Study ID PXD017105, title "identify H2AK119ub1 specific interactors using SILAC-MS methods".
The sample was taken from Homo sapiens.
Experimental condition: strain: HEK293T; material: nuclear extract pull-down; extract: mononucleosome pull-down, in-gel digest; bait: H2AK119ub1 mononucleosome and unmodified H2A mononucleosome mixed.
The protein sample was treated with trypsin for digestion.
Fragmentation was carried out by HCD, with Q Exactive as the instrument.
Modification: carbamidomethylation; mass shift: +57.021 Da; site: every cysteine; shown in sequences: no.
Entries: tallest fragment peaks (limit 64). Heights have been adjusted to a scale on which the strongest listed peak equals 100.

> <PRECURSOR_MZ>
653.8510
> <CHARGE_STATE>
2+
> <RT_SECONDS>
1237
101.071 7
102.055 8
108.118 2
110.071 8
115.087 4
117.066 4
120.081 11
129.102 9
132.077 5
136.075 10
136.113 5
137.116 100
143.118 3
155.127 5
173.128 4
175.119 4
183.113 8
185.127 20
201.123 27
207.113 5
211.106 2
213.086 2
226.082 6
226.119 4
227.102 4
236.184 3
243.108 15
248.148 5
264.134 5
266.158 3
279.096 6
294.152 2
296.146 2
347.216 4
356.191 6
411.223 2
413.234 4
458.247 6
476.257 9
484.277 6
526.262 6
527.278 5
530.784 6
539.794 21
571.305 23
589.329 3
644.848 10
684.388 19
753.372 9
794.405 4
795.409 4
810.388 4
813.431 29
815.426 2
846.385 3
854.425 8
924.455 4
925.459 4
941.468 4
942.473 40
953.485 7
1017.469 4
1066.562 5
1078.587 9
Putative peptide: EVK(+8)EELSAVER(+10)
Conf.: 99%
Mods: a heavy SILAC label on K3 and a heavy SILAC label on R11 | Molecular formula: C42[13C]12H93N9[15N]6O21 | Backbone bonds with an ion: 9 of 10 | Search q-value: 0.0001 | Taxon: Homo sapiens | Neutral mass: 1305.687 Da | Order taken from the database: V9-E10
Ion assignments: a1 102.055 | y1 185.127 | a2 201.123 | b2-H2O 211.106 | int VK(+8) 236.184 | int K(+8)E-H2O 248.148 | int K(+8)E 266.158 | b3-H2O 347.216 | y3 413.234 | b4-H2O 476.257 | y4 484.277 | y9-H2O++ 530.784 | y9++ 539.794 | y5 571.305 | y10++ 589.329 | parent-H2O++ 644.848 | y6 684.388 | y7 813.431 | y8-H2O 924.455 | y8-H2O 13C 925.459 | y8 942.473 | y9 1078.587